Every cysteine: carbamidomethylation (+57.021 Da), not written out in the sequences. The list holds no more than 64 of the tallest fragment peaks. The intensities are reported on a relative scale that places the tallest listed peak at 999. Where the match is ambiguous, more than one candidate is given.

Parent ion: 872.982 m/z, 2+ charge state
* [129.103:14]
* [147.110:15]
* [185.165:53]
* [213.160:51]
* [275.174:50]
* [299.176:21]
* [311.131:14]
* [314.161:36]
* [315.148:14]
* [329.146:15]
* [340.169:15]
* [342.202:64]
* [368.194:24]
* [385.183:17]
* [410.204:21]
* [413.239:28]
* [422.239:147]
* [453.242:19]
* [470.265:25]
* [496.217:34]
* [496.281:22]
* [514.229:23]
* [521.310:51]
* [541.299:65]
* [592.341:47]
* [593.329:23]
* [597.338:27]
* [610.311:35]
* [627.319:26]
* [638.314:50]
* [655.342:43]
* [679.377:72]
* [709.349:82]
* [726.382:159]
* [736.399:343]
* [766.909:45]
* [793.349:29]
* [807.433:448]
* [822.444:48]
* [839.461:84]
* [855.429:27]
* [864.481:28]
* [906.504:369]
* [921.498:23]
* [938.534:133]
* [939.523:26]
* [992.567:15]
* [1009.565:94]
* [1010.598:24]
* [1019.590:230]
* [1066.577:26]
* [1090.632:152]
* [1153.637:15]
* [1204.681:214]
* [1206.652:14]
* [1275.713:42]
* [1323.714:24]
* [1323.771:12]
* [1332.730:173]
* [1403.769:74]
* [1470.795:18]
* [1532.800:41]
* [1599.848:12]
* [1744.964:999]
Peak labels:
129.103,y1-H2O
147.110,y1
185.165,a2
213.160,b2
275.174,y3
329.146,internal-EAGA
342.202,b3
413.239,b4
422.239,y4
470.265,b5
521.310,y5
541.299,b6
592.341,y6
638.314,b7-NH3
655.342,b7
679.377,y7
709.349,b8-NH3
726.382,b8
736.399,y8
766.909,y17²⁺
807.433,y9
822.444,b9-NH3
839.461,b9
864.481,parent-NH3²⁺
906.504,y10
921.498,b10-NH3
938.534,b10
1009.565,b11
1019.590,y11
1066.577,b12
1090.632,y12
1153.637,b13
1204.681,y13
1206.652,b14-H2O
1275.713,y14
1323.714,b15
1332.730,y15
1403.769,y16
1470.795,b16
1532.800,y17
1744.964,parent
Assignment: VIEAGANALVAGSAVFGAK
Posterior probability: 99%
Lower-ranked matches: none close
PTMs: none
Monoisotopic mass: 1743.9519 Da
Matched intensity: 90%
Bond coverage: 16 of 18
Residues whose order the peaks leave open: V1-I2, G17-A18

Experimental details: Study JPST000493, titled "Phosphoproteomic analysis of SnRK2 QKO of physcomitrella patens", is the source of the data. Protein cleavage by trypsin. MS/MS acquired on TripleTOF 5600.